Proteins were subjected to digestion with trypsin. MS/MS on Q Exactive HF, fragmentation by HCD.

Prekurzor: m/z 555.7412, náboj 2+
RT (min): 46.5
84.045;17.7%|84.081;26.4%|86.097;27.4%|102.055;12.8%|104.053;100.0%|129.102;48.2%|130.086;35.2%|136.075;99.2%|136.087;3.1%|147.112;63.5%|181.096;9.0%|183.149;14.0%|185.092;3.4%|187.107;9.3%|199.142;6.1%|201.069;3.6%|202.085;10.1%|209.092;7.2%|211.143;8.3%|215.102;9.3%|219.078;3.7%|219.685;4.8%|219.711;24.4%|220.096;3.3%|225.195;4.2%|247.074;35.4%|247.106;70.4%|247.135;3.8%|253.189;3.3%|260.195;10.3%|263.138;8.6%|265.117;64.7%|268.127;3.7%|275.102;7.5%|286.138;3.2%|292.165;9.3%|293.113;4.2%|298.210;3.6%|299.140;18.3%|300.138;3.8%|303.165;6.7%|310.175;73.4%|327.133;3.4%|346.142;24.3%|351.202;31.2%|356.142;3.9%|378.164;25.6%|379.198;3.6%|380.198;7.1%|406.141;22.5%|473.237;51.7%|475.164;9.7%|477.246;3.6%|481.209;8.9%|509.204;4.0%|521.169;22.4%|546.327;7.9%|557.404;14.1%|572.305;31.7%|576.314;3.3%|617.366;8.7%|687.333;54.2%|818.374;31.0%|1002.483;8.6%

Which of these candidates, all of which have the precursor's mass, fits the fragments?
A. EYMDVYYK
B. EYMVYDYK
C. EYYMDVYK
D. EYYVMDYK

Choice A, EYMDVYYK. Tally of matched b and y ions: 7 for A, 5 for B, 4 for C and 4 for D.

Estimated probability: 90%
Labelled peaks: imm E-H2O = 84.05, imm K-NH3 = 84.08, a1 = 102.06, imm M = 104.05, y1-H2O = 129.10, y1-NH3 = 130.09, imm Y = 136.08, y1 = 147.11, internal DV-CO = 187.11, internal DV = 215.10, internal MD-CO = 219.08, internal MD = 247.07, internal VY = 263.14, a2 = 265.12, b2-H2O = 275.10, y2-H2O = 292.17, b2 = 293.11, internal YY-CO = 299.14, y2 = 310.18, internal YY = 327.13, internal MDV = 346.14, internal DVY = 378.16, b3-H2O = 406.14, y3 = 473.24, internal YMDV = 509.20, b4-H2O = 521.17, y4 = 572.31, y5 = 687.33, y6 = 818.37